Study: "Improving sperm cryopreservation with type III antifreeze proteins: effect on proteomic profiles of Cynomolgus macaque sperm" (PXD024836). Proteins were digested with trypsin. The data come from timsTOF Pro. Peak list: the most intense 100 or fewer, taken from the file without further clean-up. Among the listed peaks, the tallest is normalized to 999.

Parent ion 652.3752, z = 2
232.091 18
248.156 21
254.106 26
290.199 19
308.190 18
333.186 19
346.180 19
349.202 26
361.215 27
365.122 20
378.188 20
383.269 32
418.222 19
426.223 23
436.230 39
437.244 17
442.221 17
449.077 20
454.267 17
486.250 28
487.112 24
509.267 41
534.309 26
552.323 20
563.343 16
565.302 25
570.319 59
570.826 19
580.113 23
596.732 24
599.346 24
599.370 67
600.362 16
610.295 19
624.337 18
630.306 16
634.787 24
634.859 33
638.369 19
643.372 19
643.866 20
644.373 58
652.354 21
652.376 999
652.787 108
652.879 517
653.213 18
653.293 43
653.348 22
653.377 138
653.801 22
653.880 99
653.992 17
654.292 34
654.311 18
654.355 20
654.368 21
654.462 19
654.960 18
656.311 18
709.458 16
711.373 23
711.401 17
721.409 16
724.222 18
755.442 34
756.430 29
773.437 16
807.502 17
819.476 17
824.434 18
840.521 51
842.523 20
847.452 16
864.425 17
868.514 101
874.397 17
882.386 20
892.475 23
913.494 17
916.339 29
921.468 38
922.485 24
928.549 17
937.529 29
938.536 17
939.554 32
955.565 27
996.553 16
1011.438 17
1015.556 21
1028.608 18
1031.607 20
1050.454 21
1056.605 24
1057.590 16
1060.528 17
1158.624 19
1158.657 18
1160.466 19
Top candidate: LLRPTSSISTTK - 0.99
Modifications: none; Precursor mass error: -11.4 ppm; Share of listed intensity explained: 51%; Backbone bonds with an ion: 6 of 11; Neutral mass: 1302.736 Da; Termini: one end was not made by the enzyme; Order not shown by the fragments: L1-R3, T5-S7, T11-K12
Explained peaks: 248.156 = y2 | 349.202 = y3 | 383.269 = b3 | 418.222 = y4-18 | 436.230 = y4 | 570.319 = b11-18^2 | 643.372 = precursor-18^2 | 643.866 = precursor-17^2 | 652.376 = precursor^2 | 652.879 = precursor^2 iso1 | 755.442 = b7 | 824.434 = y8 | 840.521 = a8 | 868.514 = b8 | 921.468 = y9 | 937.529 = b9-18 | 938.536 = b9-18 iso1 | 955.565 = b9 | 1028.608 = a10 | 1056.605 = b10